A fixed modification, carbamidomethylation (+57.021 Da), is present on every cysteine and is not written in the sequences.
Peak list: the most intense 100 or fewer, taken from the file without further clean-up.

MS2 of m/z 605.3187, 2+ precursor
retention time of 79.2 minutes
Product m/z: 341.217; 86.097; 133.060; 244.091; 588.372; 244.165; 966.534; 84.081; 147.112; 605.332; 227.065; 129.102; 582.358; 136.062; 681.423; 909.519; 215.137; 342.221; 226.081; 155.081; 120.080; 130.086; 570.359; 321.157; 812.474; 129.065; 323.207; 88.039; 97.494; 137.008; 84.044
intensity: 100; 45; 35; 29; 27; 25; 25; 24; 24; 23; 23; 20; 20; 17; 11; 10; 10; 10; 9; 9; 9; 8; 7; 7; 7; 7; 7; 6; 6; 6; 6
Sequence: DQGPMVLQPPK - very high
PTMs: none
Theoretical neutral mass: 1208.6223 Da
Intensity explained: 73%
Bond coverage: 8 of 10
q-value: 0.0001
Order not fixed by the main ion series: D1-Q2, L7-Q8
What each peak is: 84.044 -> immonium Q-NH3, 84.081 -> immonium K-NH3, 86.097 -> immonium L/I, 88.039 -> a1, 129.102 -> y1-H2O, 130.086 -> y1-NH3, 147.112 -> y1, 155.081 -> int GP, 226.081 -> b2-H2O, 227.065 -> b2-NH3, 244.091 -> b2, 244.165 -> y2, 323.207 -> y3-H2O, 341.217 -> y3, 342.221 -> y3 13C, 582.358 -> y5, 681.423 -> y6, 812.474 -> y7, 909.519 -> y8, 966.534 -> y9

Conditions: The study's record names Macaca mulatta and Rattus norvegicus. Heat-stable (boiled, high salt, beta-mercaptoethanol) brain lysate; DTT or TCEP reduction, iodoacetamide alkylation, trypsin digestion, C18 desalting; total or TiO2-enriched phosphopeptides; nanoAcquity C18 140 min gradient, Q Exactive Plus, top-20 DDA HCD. Proteins were proteolysed with trypsin.